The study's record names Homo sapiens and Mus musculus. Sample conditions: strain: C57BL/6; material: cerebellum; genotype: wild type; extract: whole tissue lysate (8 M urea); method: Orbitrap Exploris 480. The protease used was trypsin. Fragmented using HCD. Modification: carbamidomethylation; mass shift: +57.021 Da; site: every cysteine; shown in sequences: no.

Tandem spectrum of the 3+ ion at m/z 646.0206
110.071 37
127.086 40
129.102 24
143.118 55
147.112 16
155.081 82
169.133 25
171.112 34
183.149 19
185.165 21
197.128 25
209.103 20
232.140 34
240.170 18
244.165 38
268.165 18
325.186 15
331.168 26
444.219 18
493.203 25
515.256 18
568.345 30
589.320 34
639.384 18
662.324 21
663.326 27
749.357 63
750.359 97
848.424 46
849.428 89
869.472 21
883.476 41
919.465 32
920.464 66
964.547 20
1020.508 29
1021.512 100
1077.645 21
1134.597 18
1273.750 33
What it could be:
#1 VAPEEHPVLLT[-18.0106]EAPLNPK | 30%
#2 VAPEEHPVLLTE[-18.0106]APLNPK | 10%
Peak identities for the first candidate: 143.12 -> a2 | 883.48 -> y16^2+ | 244.17 -> y2 | 110.07 -> immonium H | 589.32 -> y16^3+ | 171.11 -> b2 | 1273.75 -> y12 | 568.35 -> y5 | 493.20 -> int PEEH | 129.10 -> y1-H2O | 964.55 -> y9 | 240.17 -> a3 | 268.17 -> b3 | 639.38 -> y6 | 147.11 -> y1 | 325.19 -> int PLN